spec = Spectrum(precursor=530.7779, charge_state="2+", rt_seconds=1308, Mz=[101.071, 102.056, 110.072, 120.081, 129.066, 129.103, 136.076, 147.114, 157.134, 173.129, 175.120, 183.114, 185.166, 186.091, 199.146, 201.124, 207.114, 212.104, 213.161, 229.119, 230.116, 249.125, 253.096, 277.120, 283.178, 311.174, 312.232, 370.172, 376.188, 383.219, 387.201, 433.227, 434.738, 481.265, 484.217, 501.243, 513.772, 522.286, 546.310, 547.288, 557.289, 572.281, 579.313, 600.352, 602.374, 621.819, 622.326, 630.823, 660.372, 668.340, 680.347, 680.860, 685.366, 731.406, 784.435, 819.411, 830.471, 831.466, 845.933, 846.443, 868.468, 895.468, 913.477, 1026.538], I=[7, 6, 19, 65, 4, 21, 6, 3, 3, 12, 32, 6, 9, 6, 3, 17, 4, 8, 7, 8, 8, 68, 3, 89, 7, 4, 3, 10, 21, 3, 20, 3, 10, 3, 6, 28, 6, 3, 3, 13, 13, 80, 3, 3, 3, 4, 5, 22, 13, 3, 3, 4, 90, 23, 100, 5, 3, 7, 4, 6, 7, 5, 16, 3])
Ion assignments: y1 175.120 | y3 387.201 | y4 501.243 | y5 572.281 | y6 685.366 | y7 784.435 | y8 913.477 | b2 277.120 | b3 376.188 | y3-NH3 370.172 | y4-NH3 484.217 | y6-NH3 668.340 | y8-H2O 895.468 | a2 249.125 | VL-CO internal 185.166 | EV-CO internal 201.124 | NP internal 212.104 | VL internal 213.161 | EV internal 229.119 | E immonium 102.056 | F immonium 120.081
Potential peptides: {"FEVLANPDR": "near certain"}
Molecular formula: C47H73N13O15; Precursor error: +6.0 ppm; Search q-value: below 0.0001; Organism: Nitratidesulfovibrio vulgaris; Observed mass: 1059.541 Da

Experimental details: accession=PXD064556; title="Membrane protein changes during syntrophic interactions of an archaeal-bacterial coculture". Organisms in this study: Nitratidesulfovibrio vulgaris str. Hildenborough and Methanococcus maripaludis S2. The digestion used trypsin. Spectra were acquired by HCD fragmentation; the instrument was Orbitrap Exploris 480.